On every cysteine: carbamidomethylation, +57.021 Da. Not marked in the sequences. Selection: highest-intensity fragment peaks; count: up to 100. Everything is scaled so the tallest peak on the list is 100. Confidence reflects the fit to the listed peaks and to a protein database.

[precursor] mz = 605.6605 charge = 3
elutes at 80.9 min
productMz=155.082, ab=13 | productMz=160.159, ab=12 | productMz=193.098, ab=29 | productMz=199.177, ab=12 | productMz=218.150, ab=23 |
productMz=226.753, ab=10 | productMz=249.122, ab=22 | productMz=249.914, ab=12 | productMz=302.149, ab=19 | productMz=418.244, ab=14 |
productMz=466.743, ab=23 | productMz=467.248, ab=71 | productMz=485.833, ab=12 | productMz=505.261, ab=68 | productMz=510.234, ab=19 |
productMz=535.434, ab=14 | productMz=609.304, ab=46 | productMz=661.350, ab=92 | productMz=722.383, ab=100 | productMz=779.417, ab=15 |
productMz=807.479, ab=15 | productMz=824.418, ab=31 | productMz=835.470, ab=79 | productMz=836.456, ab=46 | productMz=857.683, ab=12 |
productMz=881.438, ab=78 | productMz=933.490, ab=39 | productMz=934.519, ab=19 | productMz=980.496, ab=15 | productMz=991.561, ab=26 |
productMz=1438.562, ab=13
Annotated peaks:
mz,ion
218.150,y(2)+
505.261,y(5)+
661.350,y(7)+
824.418,y(8)+
881.438,y(9)+
980.496,y(10)+
510.234,b(5)+
609.304,b(6)+
722.383,b(7)+
835.470,b(8)+
418.244,b(8)++
991.561,b(10)+
807.479,a(8)+
Best match: SLDHGVLIVGYGVATDAK
Reliability: 99%
PTMs: none
Formula: C81H131N21O26
Calculated mass: 1813.9574 Da
Precursor error: +1.2 ppm
Bonds covered: 9 of 17
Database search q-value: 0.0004
Protein match: Cathepsin L (BV898_02190, A0A1W0X8Y1)
Location: 432-449
Species: Hypsibius exemplaris
Neutral mass: 1813.960 Da

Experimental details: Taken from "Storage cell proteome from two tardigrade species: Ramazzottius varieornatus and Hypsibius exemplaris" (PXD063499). The study covers Ramazzottius varieornatus and Hypsibius exemplaris. Sample details: material: storage cells; treatment: starved 48 h. Enzymatic digestion was performed using trypsin. Precursors were fragmented using HCD; instrument: Orbitrap Exploris 480.